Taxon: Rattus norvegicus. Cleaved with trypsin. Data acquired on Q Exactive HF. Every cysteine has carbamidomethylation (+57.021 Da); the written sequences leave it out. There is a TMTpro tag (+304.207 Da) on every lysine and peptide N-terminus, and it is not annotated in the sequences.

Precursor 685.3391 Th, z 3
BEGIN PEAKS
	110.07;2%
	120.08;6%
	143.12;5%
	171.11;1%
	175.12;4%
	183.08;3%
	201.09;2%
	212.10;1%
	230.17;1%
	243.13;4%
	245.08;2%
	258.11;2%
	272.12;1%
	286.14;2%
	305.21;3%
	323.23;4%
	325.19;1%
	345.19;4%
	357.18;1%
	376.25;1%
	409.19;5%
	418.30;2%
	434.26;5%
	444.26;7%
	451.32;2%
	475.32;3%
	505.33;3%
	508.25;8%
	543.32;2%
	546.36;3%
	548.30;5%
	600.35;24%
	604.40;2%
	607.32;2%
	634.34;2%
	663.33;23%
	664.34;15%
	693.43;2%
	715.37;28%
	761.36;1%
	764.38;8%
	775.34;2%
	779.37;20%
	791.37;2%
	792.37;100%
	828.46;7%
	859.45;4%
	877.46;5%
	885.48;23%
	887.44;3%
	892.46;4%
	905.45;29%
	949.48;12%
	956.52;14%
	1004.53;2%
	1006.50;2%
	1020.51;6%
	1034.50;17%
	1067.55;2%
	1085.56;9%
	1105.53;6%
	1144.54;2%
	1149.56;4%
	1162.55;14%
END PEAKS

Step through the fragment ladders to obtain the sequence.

A precursor at m/z 685.3391 with charge 3+ means a neutral mass of 2052.995 Da.

Starting from water plus a proton (19.018), the y series reads from the C-terminus:
y1 175.12: +156.10 = R
y3 409.19: +234.07 = a gap that could be M(+15.99) + S
y4 508.25: +99.06 = V
y5 607.32: +99.07 = V
y6 664.34: +57.02 = G
y7 779.37: +115.03 = D
y8 892.46: +113.09 = L/I
y9 949.48: +57.02 = G
y10 1020.51: +71.03 = A
y11 1149.56: +129.05 = E
Delta (MH+ - last y): 904.44 = a gap, left open

The b-ion series, read from the N-terminus, with a start of 1.007 (one proton):
b1 434.26: +433.25 = E with the terminal +304.21
b2 548.30: +114.04 = N
b3 663.33: +115.03 = D
b4 792.37: +129.04 = E
b5 905.45: +113.08 = L/I
b6 1034.50: +129.05 = E
b7 1105.53: +71.03 = A
b8 1162.55: +57.02 = G

What the steps support is ENDELEAGLDGVV{234.07}R; they leave the rest open. Any L could be I.

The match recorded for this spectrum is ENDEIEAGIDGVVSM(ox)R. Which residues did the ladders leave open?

234.07 Da is SM(ox), whose residues add up to 234.067.
The peptide's calculated mass is 2052.996 Da.

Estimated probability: 0.99
Identified fragments: 143.12 int(GI-CO), 171.11 int(GI), 175.12 y1, 183.08 int(EA-H2O), 201.09 int(EA), 243.13 int(EI), 245.08 int(DE), 258.11 int(EAG), 272.12 int(DGV), 286.14 int(GID), 305.21 cleaved tag, 345.19 y3-CH4SO, 357.18 int(AGID), 409.19 y3, 434.26 b1, 444.26 y4-CH4SO, 508.25 y4, 543.32 y5-CH4SO, 548.30 b2, 600.35 y6-CH4SO, 607.32 y5, 663.33 b3, 664.34 y6, 715.37 y7-CH4SO, 761.36 y7-H2O, 764.38 a4, 775.34 b4-NH3, 779.37 y7, 792.37 b4, 828.46 y8-CH4SO, 877.46 a5, 885.48 y9-CH4SO, 887.44 b5-H2O, 892.46 y8, 905.45 b5, 949.48 y9, 956.52 y10-CH4SO, 1006.50 a6, 1020.51 y10, 1034.50 b6, 1085.56 y11-CH4SO, 1105.53 b7, 1144.54 b8-H2O, 1149.56 y11, 1162.55 b8